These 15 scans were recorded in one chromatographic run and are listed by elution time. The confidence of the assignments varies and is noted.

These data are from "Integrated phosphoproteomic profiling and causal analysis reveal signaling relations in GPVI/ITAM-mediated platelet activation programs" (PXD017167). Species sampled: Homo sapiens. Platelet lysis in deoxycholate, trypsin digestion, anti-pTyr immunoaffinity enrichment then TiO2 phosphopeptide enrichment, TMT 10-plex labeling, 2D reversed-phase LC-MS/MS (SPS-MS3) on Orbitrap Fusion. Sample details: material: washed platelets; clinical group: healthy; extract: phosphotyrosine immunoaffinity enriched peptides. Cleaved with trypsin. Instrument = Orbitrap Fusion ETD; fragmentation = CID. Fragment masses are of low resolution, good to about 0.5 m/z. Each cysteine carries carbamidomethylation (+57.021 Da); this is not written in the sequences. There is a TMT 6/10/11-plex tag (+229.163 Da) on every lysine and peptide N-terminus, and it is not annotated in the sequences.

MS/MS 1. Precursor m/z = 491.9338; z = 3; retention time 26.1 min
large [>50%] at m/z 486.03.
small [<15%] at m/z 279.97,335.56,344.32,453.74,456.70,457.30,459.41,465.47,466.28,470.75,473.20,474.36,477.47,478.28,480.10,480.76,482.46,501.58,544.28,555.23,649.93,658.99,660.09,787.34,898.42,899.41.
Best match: RATEY(+79.97)APK, probability 95%
Molecular formula: C57[13C]8H107N14[15N]2O20P | Calculated mass: 1472.7794 Da | Matched intensity: 76% | Source protein: Small ribosomal subunit protein mS31 (MRPS31, Q92665) | Taxon: Homo sapiens | Order taken from the database: R1-A2, T3-E4, P7-K8
Marked peaks:
- b4^2, 344.32
- b5-H2O^2, 456.70
- b2, 457.30
- b5^2, 465.47
- y2, 473.20
- y2 iso1, 474.36
- p-H2O^3, 486.03
- y4, 787.34

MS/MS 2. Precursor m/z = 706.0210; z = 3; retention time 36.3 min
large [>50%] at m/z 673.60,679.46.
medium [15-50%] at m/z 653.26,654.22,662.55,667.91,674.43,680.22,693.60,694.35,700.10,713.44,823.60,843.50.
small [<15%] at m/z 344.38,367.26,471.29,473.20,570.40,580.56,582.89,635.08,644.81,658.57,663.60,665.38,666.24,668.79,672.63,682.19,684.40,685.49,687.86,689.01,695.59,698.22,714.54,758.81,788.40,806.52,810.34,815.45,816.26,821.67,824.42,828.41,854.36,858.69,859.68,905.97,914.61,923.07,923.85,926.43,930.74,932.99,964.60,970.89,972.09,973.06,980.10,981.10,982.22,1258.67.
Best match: KQSNY(+79.97)EDLEAQPR, probability 98%
Molecular formula: C82[13C]8H145N22[15N]2O32P | Calculated mass: 2115.0403 Da | Matched intensity: 19% | Source protein: Solute carrier family 35 member D3 (SLC35D3, Q5M8T2) | Taxon: Homo sapiens | Order taken from the database: K1-E6, A10-Q11, P12-R13
Marked peaks:
- y4, 471.29
- b6^2, 644.81
- b7-H2O^2, 693.60
- p-H2O^3, 700.10
- y6, 713.44
- y6 iso1, 714.54
- b8^2, 758.81
- b9^2, 823.60
- y7, 828.41
- b11^2, 923.07

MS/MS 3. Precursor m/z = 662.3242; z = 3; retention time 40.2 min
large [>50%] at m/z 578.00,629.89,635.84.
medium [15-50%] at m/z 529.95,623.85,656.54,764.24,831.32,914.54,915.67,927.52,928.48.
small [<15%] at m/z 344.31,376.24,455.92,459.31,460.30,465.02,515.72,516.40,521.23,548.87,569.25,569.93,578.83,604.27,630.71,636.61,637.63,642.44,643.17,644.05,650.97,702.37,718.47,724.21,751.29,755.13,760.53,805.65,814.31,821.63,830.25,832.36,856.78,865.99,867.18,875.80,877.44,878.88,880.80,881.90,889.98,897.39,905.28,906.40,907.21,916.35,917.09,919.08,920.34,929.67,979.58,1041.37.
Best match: NDY(+79.97)EARPQYYK, probability 99%
Molecular formula: C81[13C]8H132N19[15N]2O28P | Calculated mass: 1983.9497 Da | Matched intensity: 32% | Source protein: Protein diaphanous homolog 1 (DIAPH1, O60610) | Taxon: Homo sapiens | Order taken from the database: Y3-E4, A5-R6, P7-Q8
Marked peaks:
- b1, 344.31
- y1, 376.24
- b2, 459.31
- b6^2, 529.95
- y7^2, 578.00
- b8^2 or y8^2, 642.44
- p-H2O^3, 656.54
- y3, 702.37
- y9^2, 764.24
- b4-NH3, 814.31
- y10^2, 821.63
- b4, 831.32
- y5, 927.52

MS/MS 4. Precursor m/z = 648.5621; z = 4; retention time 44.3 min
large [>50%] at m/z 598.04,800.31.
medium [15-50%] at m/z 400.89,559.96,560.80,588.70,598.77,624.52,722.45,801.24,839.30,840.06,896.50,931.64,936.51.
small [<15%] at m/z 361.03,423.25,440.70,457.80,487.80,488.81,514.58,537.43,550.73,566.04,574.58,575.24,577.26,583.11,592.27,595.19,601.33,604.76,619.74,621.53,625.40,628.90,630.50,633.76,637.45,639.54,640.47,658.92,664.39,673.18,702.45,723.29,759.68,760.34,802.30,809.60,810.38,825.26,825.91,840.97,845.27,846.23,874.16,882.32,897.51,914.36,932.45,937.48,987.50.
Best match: SFHEDEVDRVPHNPY(+79.97)ATLR, probability 95%
Molecular formula: C108[13C]4H169N31[15N]O37P | Calculated mass: 2590.2169 Da | Matched intensity: 52% | Source protein: FERM domain-containing protein 4B (FRMD4B, Q9Y2L6) | Taxon: Homo sapiens | Order taken from the database: S1-H3, V7-R9, P14-R19
Marked peaks:
- y6^2, 400.89
- b5^2, 423.25
- b6^2, 487.80
- b11^3, 514.58
- b12^3, 559.96
- b13^3, 598.04
- b3, 601.33
- y15^3, 621.53
- y10^2, 624.52
- b9^2, 673.18
- b10^2, 722.45
- y6, 800.31
- y6 iso1, 801.24
- y13^2, 809.60
- b12^2, 839.30
- b5, 845.27
- y14^2, 874.16
- b13^2, 896.50
- y7, 914.36
- y15^2, 931.64

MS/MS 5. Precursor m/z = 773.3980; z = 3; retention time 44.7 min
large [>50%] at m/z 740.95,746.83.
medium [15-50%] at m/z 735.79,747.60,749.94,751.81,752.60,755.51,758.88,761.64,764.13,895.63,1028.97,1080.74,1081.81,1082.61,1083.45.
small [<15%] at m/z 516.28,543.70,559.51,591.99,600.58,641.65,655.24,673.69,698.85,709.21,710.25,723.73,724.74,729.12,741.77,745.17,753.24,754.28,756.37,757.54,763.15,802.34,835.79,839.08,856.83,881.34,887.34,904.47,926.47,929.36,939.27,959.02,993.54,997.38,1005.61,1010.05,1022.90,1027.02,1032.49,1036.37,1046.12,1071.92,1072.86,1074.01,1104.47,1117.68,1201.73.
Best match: EY(+79.97)VNASEVSSGKPVSAR, probability 80%; EYVNAS(+79.97)EVSSGKPVSAR, probability 10%
Source protein: Zinc finger protein 185 (ZNF185, O15231) | Taxon: Homo sapiens
Marked peaks for the leading candidate:
- y9^2, 559.51
- y11^2, 673.69
- b12^2, 895.63
- b14^2, 993.54
- y9, 1117.68
- b8, 1201.73

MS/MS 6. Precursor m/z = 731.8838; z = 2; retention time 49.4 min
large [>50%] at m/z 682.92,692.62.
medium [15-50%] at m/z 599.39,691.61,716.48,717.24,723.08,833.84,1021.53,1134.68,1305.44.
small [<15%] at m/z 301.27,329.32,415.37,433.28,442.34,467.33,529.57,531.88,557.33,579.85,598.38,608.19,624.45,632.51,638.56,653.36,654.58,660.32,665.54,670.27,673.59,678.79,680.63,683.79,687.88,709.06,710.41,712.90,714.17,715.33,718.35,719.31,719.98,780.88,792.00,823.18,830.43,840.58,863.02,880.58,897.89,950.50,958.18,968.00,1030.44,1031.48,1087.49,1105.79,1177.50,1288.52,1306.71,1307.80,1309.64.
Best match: VISY(+79.97)EEGK, probability 98%
Molecular formula: C57[13C]8H106N11[15N]2O22P | Calculated mass: 1461.7522 Da | Matched intensity: 22% | Source protein: GTP-binding protein Rheb (RHEB, Q15382) | Taxon: Homo sapiens | Order taken from the database: none
Marked peaks:
- a1, 301.27
- b1, 329.32
- y2-H2O, 415.37
- y2, 433.28
- b2, 442.34
- b3, 529.57
- y4, 691.61
- p-H2O^2, 723.08
- y6, 1021.53
- b6, 1030.44
- b6 iso1, 1031.48
- b7, 1087.49
- y7, 1134.68

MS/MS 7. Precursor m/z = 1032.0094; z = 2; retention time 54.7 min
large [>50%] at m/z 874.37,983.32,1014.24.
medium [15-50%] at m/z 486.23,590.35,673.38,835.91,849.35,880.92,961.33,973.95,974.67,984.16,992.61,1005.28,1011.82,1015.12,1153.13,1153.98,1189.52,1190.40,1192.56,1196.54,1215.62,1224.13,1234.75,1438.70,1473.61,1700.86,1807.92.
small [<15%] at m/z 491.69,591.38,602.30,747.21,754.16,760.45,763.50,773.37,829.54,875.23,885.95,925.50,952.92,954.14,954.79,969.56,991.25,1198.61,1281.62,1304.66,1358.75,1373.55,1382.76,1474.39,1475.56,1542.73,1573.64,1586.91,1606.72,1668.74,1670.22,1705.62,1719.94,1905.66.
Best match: DGSLASNPY(+79.97)SGDLTK, probability 98%
Molecular formula: C80[13C]8H142N19[15N]2O33P | Calculated mass: 2062.0026 Da | Matched intensity: 23% | Source protein: Ubiquitin-associated protein 2-like (UBAP2L, Q14157) | Taxon: Homo sapiens | Order taken from the database: D1-L4, P8-Y9, S10-D12, L13-K15
Marked peaks:
- y3, 590.35
- y3 iso1, 591.38
- b4, 602.30
- b5, 673.38
- b6, 760.45
- y6, 849.35
- b7, 874.37
- b7 iso1, 875.23
- y8, 1189.52
- y8 iso1, 1190.40
- b9-H2O, 1196.54
- y10-NH3, 1373.55
- b12, 1473.61

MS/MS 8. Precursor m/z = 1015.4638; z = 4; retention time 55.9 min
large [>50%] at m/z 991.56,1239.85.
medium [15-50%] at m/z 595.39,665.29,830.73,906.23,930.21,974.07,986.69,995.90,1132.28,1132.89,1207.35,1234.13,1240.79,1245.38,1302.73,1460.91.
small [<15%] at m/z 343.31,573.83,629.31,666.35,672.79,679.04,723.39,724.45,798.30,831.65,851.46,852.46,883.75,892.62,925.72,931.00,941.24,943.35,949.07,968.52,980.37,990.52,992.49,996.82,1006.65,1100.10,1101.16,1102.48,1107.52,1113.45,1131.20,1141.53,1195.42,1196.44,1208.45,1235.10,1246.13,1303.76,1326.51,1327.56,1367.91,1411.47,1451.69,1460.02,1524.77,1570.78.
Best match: LPPGEQCEGEEDTEY(+79.97)MTPSSRPLRPLDTSQSSR, probability 75%; LPPGEQCEGEEDTEYMT(+79.97)PSSRPLRPLDTSQSSR, probability 15%; LPPGEQCEGEEDT(+79.97)EYMTPSSRPLRPLDTSQSSR, probability 5%
Source protein: E3 ubiquitin-protein ligase CBL (CBL, P22681) | Taxon: Homo sapiens
Marked peaks for the leading candidate:
- b1, 343.31
- y10^2, 573.83
- y16^3, 595.39
- y17^3, 629.31
- y6, 665.29
- y6 iso1, 666.35
- y18^3, 672.79
- y12^2, 679.04
- b5, 723.39
- b5 iso1, 724.45
- y21^3, 830.73
- b6, 851.46
- b6 iso1, 852.46
- y16^2, 892.62
- y17^2, 943.35
- y25^3, 974.07
- y9, 990.52
- b27^3, 1132.28
- y31^3, 1207.35
- y32^3, 1239.85
- y21^2, 1245.38
- y22^2, 1302.73
- b10, 1326.51
- b10 iso1, 1327.56
- y25^2, 1460.02
- y26^2, 1524.77
- b12, 1570.78

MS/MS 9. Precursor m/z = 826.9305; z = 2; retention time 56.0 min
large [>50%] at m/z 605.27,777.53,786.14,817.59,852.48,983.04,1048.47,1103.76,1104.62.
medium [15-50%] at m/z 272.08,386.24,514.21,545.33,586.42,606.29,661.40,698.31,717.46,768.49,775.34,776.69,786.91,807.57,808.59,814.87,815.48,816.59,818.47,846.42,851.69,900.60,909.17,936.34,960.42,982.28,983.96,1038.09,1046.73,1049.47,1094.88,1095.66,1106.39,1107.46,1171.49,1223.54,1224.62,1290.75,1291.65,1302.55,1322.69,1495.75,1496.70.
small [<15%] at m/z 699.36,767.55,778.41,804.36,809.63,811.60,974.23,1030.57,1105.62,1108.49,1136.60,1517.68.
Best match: TVSSLSEDLESTR, probability 99%
Molecular formula: C65[13C]4H118N17[15N]O28 | Calculated mass: 1651.8467 Da | Matched intensity: 26% | Source protein: Multimerin-1 (MMRN1, Q13201) | Taxon: Homo sapiens | Order taken from the database: E7-D8, L9-E10, S11-R13
Marked peaks:
- b4-H2O, 586.42
- y5, 605.27
- y5 iso1, 606.29
- b5, 717.46
- b6, 804.36
- p-H2O^2, 817.59
- y8, 936.34
- b8-H2O, 1030.57
- b8, 1048.47
- y9, 1049.47
- y10, 1136.60
- y11, 1223.54
- y11 iso1, 1224.62
- b10, 1290.75
- b10 iso1, 1291.65
- y12, 1322.69

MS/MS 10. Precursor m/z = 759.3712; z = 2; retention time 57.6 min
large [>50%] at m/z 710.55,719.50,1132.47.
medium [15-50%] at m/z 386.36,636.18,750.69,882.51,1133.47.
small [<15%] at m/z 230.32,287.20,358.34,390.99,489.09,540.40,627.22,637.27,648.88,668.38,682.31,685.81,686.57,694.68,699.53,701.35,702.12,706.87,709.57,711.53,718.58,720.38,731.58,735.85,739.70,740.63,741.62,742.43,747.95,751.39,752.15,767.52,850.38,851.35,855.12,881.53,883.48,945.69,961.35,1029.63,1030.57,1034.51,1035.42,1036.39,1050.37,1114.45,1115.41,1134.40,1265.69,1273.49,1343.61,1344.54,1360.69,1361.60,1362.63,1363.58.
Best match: GVPGQVDFY(+79.97)AR, probability 99%
Molecular formula: C63[13C]4H102N16[15N]O21P | Calculated mass: 1516.7278 Da | Matched intensity: 53% | Source protein: [Pyruvate dehydrogenase (acetyl-transferring)] kinase isozyme 1, mitochondrial (PDK1, Q15118) | Taxon: Homo sapiens | Order taken from the database: Y9-A10
Marked peaks:
- b1, 287.20
- a2, 358.34
- b2, 386.36
- y3, 489.09
- b4, 540.40
- y4, 636.18
- y4 iso1, 637.27
- b5, 668.38
- p-H2O^2, 750.69
- b6, 767.52
- y6, 850.38
- y6 iso1, 851.35
- b7, 882.51
- b7 iso1, 883.48
- y7-NH3, 961.35
- b8, 1029.63
- b8 iso1, 1030.57
- y8, 1035.42
- y8 iso1, 1036.39
- y9-H2O, 1114.45
- y9-NH3, 1115.41
- y9, 1132.47
- y9 iso1, 1133.47
- b10, 1343.61
- b10 iso1, 1344.54

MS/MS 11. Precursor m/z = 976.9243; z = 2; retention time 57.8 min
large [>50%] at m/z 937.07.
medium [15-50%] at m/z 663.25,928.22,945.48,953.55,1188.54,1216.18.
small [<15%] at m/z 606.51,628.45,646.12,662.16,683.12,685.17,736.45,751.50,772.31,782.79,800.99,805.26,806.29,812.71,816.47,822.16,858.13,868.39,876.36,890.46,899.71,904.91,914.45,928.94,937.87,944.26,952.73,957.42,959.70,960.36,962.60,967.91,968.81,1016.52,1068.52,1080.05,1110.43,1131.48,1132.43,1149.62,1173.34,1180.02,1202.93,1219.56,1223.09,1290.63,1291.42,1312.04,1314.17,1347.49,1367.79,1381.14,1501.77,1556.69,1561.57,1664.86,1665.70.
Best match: YY(+79.97)EGYYAAGPGYGGR, probability 85%; Y(+79.97)YEGYYAAGPGYGGR, probability 5%
Molecular formula: C85[13C]4H119N19[15N]O28P | Calculated mass: 1951.8345 Da | Matched intensity: 19% | Source protein: Lipoma-preferred partner (LPP, Q93052) | Taxon: Homo sapiens | Order taken from the database: Y1-E3, Y5-A7, P10-G11, G13-R15
Marked peaks for the leading candidate:
- y7, 663.25
- b4, 822.16
- a5, 957.42
- p-H2O^2, 967.91
- y11, 1131.48
- y11 iso1, 1132.43
- y12, 1188.54
- b7, 1219.56
- b8, 1290.63
- b9, 1347.49
- b11, 1501.77
- b12, 1664.86
- b12 iso1, 1665.70

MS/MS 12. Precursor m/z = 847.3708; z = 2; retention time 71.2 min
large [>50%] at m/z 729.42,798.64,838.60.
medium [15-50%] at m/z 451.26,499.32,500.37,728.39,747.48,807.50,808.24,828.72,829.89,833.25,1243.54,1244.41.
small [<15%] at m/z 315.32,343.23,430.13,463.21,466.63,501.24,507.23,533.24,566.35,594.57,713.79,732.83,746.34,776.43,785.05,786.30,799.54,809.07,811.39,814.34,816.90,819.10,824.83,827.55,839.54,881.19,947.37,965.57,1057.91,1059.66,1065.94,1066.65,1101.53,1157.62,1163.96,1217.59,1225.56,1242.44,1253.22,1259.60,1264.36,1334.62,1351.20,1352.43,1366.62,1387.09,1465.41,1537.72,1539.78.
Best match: LSYY(+79.97)EYDFER, probability 75%; LSY(+79.97)YEYDFER, probability 20%
Source protein: Tyrosine-protein kinase BTK (BTK, Q06187) | Taxon: Homo sapiens
Marked peaks for the leading candidate:
- a1, 315.32
- b1, 343.23
- y3, 451.26
- y4, 566.35
- y5, 729.42
- a4, 808.24
- p-H2O^2, 838.60
- b5-H2O, 947.37
- b5, 965.57
- y7, 1101.53
- b7-H2O, 1225.56
- b7, 1243.54
- b7 iso1, 1244.41
- y8, 1264.36
- y9-NH3, 1334.62

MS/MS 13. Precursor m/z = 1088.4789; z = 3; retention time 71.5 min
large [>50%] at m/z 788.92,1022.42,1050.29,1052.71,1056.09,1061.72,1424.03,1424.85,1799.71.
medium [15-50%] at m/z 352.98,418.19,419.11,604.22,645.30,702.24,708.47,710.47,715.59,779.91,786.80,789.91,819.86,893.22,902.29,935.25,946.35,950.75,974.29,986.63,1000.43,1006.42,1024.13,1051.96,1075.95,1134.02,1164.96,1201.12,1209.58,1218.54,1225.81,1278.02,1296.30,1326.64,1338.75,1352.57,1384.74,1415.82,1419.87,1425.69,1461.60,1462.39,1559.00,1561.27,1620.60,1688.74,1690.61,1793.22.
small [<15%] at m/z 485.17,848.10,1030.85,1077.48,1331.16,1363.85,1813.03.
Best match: AELSYRGPVSGTEPEPVY(+79.97)SMEAADY(+79.97)R, probability 80%; AELSYRGPVSGTEPEPVYS(+79.97)MEAADY(+79.97)R, probability 10%
Source protein: Src substrate cortactin (CTTN, Q14247) | Taxon: Homo sapiens
Marked peaks for the leading candidate:
- y2, 418.19
- y4, 604.22
- b10^2, 645.30
- b13-H2O^2, 779.91
- b13^2, 788.92
- b15-H2O^2, 893.22
- b15^2, 902.29
- y7, 935.25
- b17^2, 1000.43
- b7, 1006.42
- y8, 1022.42
- b19^2, 1164.96
- a12, 1419.87
- b24^2, 1424.03
- y11, 1461.60

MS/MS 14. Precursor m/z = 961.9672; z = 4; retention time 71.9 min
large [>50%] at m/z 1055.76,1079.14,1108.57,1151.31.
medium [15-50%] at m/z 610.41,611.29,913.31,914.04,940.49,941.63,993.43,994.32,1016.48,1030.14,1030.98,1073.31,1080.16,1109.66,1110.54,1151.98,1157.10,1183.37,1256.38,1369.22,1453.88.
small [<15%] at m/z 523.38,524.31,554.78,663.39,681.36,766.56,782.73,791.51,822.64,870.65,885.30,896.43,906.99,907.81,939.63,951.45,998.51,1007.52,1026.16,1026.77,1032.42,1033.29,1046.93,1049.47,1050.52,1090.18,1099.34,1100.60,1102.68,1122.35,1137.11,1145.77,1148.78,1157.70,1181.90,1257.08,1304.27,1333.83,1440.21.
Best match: TQTPPVSPAPQPTEERLPSS(+79.97)PVY(+79.97)EDAASFK, probability 65%; TQTPPVSPAPQPTEERLPS(+79.97)SPVY(+79.97)EDAASFK, probability 10%
Marked peaks for the leading candidate:
- y2, 523.38
- b9^2, 554.78
- y3, 610.41
- y4-H2O, 663.39
- y4, 681.36
- y21^3, 913.31
- b7, 940.49
- b7 iso1, 941.63
- b17^2, 1030.14
- b9, 1108.57
- b9 iso1, 1109.66
- b19^2, 1122.35
- y17^2, 1157.70
- b11, 1333.83
- y21^2, 1369.22

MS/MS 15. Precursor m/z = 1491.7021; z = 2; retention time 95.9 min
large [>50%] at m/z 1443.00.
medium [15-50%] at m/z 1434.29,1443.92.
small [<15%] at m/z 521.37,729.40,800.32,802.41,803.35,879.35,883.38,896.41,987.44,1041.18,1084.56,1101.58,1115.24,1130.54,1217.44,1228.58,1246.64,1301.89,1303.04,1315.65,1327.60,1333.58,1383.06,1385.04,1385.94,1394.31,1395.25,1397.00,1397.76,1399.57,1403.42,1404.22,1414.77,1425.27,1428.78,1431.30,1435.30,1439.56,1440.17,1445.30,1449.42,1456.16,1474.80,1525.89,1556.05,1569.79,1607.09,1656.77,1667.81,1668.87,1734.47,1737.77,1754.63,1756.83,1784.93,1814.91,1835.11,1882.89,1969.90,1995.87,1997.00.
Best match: GLISEEELGASVAS(+79.97)LSSENPY(+79.97)ATIR, probability 75%; GLISEEELGASVASLS(+79.97)SENPY(+79.97)ATIR, probability 5%; GLISEEELGASVAS(+79.97)LSSENPYAT(+79.97)IR, probability 5%
Source protein: Platelet endothelial aggregation receptor 1 (PEAR1, Q5VY43) | Taxon: Homo sapiens
Marked peaks for the leading candidate:
- b5, 729.40
- y6, 800.32
- y7-H2O, 896.41
- b7, 987.44
- y9, 1130.54
- y10, 1217.44
- b10, 1228.58
- b11, 1315.65
- b12-NH3, 1397.76
- y12-H3PO4, 1399.57
- b12, 1414.77
- p-H3PO4^2, 1443.00
- y14-H3PO4, 1569.79
- y15-H3PO4, 1656.77
- b15-H3PO4, 1667.81
- b15-H3PO4 iso1, 1668.87
- y15, 1754.63
- y17-H3PO4, 1784.93
- y17, 1882.89
- y18, 1995.87
- y18 iso1, 1997.00